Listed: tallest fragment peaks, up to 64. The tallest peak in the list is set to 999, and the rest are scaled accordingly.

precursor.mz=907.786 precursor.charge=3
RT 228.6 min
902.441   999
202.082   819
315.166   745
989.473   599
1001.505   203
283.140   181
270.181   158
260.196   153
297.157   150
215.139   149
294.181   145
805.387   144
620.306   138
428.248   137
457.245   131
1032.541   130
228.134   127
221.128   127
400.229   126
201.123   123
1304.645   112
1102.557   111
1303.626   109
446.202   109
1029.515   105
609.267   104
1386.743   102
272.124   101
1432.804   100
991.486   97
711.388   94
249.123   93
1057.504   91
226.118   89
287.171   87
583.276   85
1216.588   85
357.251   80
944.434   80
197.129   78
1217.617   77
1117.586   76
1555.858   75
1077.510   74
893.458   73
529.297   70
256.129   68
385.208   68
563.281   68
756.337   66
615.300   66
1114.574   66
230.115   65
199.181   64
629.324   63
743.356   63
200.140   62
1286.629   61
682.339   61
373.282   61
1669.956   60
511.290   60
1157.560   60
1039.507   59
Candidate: SNLLTQDN[+0.9840]GILTFSNLSPGQYYFK - probable; or SNLLTQ[+0.9840]DNGILTFSNLSPGQYYFK - unlikely
The peaks do not settle the modification site.
Formula: C124H185N29O40
Bond coverage: 15 of 23
Precursor neutral mass: 2720.336 Da
Residues the ladder does not order: S1-N2, Q6-G9, L11-F13, G19-Q20, F23-K24
Peak assignments under the best match: {"y2 +FK": 294.181, "y3 +Y": 457.245, "y4 +Y": 620.306, "y6 +GQ": 805.387, "y7 +P": 902.441, "y8 +S": 989.473, "y9 +L": 1102.557, "y10 +N": 1216.588, "y11 +S": 1303.626, "b2 +SN": 202.082, "b3 +L": 315.166, "b4 +L": 428.248, "b5 +T": 529.297, "b9": 944.434, "b10 +I": 1057.504, "b3-H2O": 297.157, "b5-H2O": 511.290, "b10-H2O": 1039.507, "a3": 287.171, "a10": 1029.515, "internal-LT-H2O": 197.129, "internal-NL-CO": 200.140, "internal-LS": 201.123, "internal-LT": 215.139, "internal-TF-CO": 221.128, "internal-NL": 228.134, "internal-TQ": 230.115, "internal-TF": 249.123, "internal-PGQ": 283.140, "internal-PGQY": 446.202, "internal-PGQYY": 609.267, "internal-PGQYYF": 756.337}

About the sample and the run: Species of origin: Homo sapiens. The sample: material: cell line; strain: JHOS4. Protein cleavage by trypsin. MS2 fragmentation method: HCD.